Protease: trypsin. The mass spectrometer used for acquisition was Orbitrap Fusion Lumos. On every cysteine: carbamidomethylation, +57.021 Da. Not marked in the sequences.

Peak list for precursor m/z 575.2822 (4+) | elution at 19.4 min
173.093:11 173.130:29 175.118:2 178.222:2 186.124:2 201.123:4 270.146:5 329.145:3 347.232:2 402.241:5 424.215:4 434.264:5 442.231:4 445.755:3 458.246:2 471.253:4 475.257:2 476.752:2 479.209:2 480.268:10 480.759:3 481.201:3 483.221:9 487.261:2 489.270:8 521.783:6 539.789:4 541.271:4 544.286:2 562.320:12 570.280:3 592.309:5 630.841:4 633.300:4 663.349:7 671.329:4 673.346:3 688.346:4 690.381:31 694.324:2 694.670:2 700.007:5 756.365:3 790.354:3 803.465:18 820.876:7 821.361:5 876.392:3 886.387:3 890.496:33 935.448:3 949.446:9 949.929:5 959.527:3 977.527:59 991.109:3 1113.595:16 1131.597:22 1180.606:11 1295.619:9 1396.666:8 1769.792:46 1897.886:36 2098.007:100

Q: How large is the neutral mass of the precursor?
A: It is 2297.100 Da, since (m/z − 1.00728) × 4 gives that value.

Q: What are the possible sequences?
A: SISLKEEDTDVEQHQNNRR
Reliability: 0.99

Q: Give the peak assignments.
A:
173.130  a2
175.118  y1
201.123  b2
270.146  b3-H2O
476.752  y7++
541.271  y8++
633.300  y15+++
700.007  y17+++
756.365  y12++
820.876  y13++
876.392  y14-H2O++
935.448  y7-NH3
949.446  y15++
1180.606  y9
1295.619  y10
1396.666  y11
1769.792  y14
1897.886  y15
2098.007  y17
Apparently also in the isolation window: ATSSLQQSSLK [z=2] - b2 173.093, y3 347.232, y4 434.264, y5 562.320, y6 690.381, y7 803.465, y8 890.496, y9 977.527